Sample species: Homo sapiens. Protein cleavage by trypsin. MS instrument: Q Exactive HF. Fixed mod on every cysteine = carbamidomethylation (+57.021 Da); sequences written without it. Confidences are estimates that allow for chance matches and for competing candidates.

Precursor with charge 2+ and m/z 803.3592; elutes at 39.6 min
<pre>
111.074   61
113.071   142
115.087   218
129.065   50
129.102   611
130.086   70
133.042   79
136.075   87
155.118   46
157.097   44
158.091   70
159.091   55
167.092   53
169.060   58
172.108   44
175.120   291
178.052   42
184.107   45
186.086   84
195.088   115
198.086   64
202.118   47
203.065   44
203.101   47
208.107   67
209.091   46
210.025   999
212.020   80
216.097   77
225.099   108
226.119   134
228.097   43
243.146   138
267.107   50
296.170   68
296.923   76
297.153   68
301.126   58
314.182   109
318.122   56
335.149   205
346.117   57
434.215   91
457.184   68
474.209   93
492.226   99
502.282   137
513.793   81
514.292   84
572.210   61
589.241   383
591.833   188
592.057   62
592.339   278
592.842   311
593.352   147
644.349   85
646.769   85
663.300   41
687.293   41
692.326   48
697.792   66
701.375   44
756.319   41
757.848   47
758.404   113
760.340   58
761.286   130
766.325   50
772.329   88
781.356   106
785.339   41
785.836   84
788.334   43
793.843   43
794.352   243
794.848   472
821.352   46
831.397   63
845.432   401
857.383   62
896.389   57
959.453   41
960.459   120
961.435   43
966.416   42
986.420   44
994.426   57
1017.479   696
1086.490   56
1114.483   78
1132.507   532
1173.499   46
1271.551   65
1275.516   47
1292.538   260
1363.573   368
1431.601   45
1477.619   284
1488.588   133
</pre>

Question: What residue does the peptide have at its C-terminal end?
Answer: Arginine [R].

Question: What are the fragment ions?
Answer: y1 +R (175.120); y2 +C (335.149); y3 +V (434.215); y5 +PL (644.349); y6 +G (701.375); y7 +G (758.404); y8 +S (845.432); y9 +D (960.459); y10 +G (1017.479); y11 +N[+0.9840] (1132.507); y12 +C (1292.538); y12^2 (646.769); y13 +A (1363.573); y14 +N (1477.619); b2 +KN (243.146); b3 +A (314.182); b4 +C (474.209); b5 +N[+0.9840] (589.241); b7 +GD (761.286); b14 (1431.601); y1-NH3 (158.091); y2-NH3 (318.122); y11-H2O (1114.483); y12-NH3 (1275.516); b2-NH3 (226.119); b3-H2O (296.170); b3-NH3 (297.153); b4-NH3 (457.184); b5-NH3 (572.210); prec-H2O^2 (794.352); prec-NH3^2 (794.848); internal NA (186.086); internal DS (203.065); internal NAC (346.117); C(cam) immonium (133.042)

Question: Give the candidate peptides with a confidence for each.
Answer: KNACN[+0.9840]GDSGGPLVCR
Probability correct: 99%

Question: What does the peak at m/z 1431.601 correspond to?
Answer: The signal at m/z 1431.601 corresponds to b14, namely the first 14 residues (KNACNGDSGGPLVC), charge 1+.

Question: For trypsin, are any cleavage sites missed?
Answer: 1 found, after K1.

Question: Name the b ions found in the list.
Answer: b2, b3, b4, b5, b7 and b14.

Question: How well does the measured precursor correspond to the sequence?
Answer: The theoretical value, m/z 803.3590, yields a relative error of +0.2 ppm.